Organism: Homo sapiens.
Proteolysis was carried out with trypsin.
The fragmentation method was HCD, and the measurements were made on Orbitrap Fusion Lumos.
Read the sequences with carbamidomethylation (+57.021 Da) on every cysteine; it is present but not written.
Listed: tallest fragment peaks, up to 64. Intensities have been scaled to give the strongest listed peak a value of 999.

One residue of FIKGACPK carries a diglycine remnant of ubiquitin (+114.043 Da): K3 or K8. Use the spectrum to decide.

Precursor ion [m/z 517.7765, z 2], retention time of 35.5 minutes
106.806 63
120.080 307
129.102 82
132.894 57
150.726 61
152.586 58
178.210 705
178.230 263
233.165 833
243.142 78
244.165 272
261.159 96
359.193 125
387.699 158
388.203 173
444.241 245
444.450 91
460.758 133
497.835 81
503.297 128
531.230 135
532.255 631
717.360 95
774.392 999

K3 is the modified position, so the peptide reads FIK(+114.04)GACPK. Evidence: y2 at 244.165, b3 at 503.297 and y5 at 532.255. Fits K3. Does not fit K8.

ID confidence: 98%
Assigned peaks: 120.080 is imm. F; 129.102 is y1-H2O; 233.165 is a2; 244.165 is y2; 261.159 is b2; 387.699 is y6(2+); 444.241 is y7(2+); 503.297 is b3; 531.230 is K(+114.04)GAC internal; 532.255 is y5; 774.392 is y6